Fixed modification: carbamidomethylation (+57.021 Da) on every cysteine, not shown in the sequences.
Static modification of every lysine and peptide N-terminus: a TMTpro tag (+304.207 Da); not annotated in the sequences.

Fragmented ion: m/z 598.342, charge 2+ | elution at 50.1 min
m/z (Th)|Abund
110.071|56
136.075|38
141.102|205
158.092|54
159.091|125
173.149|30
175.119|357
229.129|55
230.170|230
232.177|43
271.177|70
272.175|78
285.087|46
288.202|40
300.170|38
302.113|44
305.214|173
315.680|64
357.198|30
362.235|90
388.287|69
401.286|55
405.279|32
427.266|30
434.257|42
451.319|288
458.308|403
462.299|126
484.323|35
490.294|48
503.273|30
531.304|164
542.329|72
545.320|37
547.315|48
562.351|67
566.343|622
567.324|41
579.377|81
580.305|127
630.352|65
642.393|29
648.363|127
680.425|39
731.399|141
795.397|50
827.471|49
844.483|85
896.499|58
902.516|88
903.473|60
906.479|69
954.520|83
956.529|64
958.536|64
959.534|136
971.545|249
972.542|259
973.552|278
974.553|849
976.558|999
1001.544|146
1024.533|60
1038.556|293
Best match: GQGTM[Oxidation]LLR (confident, 99%)
Chemical formula: C44[13C]7H91N13[15N]2O15S
From protein: Chondroitin sulfate proteoglycan 4 (Cspg4, Q8VHY0)
Stretches of unproven order: none
Peaks accounted for: 158.092: y1-NH3 | 175.119: y1 | 271.177: y2-NH3 | 288.202: y2 | 305.214: intact tag | 362.235: b1 | 401.286: y3 | 462.299: a2 | 484.323: y4-CH4SO | 490.294: b2 | 547.315: b3 | 566.343: parent-CH4SO++ | 630.352: b4-H2O | 642.393: y6-CH4SO | 648.363: b4 | 731.399: b5-CH4SO | 795.397: b5 | 844.483: b6-CH4SO

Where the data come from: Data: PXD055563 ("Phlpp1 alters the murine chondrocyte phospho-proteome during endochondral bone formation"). Derived from Mus musculus. Sample details: material: chondrocytes; extract: total protein (unenriched); fraction: 02. The peptides result from digestion with trypsin. The mass spectrometer was Orbitrap Fusion Lumos.